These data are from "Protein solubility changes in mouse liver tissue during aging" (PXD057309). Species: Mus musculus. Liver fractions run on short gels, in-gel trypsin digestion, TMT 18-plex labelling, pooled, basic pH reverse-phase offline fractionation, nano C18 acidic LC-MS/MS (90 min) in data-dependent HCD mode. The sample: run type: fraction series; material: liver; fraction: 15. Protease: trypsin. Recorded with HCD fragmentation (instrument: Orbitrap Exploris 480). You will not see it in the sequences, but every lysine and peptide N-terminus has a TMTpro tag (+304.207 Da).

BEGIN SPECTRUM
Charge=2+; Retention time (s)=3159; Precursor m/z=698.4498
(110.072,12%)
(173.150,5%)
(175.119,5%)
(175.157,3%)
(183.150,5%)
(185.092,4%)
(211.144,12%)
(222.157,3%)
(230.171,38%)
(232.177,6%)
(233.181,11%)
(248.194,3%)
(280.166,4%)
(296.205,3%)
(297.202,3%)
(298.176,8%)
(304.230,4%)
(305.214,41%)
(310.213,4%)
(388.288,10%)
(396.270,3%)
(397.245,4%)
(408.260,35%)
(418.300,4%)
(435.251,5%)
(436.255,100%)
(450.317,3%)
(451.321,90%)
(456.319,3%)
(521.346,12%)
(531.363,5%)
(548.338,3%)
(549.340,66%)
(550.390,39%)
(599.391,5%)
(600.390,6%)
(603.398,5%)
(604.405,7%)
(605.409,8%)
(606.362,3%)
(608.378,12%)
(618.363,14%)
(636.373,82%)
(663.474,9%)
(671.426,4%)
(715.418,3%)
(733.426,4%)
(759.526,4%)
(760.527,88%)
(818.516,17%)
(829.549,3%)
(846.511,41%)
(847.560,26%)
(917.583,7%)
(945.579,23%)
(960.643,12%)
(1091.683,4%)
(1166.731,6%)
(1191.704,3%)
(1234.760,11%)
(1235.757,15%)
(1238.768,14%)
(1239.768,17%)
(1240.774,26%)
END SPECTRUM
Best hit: MLSPLVK
Confidence: 0.99
Alternatives: none in contention
Precursor error: +2.4 ppm; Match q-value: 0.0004; Protein: Phosphopantothenate--cysteine ligase (Ppcs, Q8VDG5); Protein positions: 213-219; Organism: Mus musculus; Observed mass: 1394.885 Da
Annotated peaks:
ion	m/z
y1	451.321
y2	550.390
y3	663.474
y4	760.527
y5	847.560
y6	960.643
b1	436.255
b2	549.340
b3	636.373
b4	733.426
b5	846.511
b6	945.579
y5-H2O	829.549
b3-H2O	618.363
b4-H2O	715.418
a1	408.260
a2	521.346
a3	608.378
a5	818.516
a6	917.583
internal PL-CO	183.150
internal SP	185.092
internal PL	211.144
internal LSP-H2O	280.166
internal LSP	298.176
internal PLV	310.213
internal SPLV	397.245
cleaved tag	305.214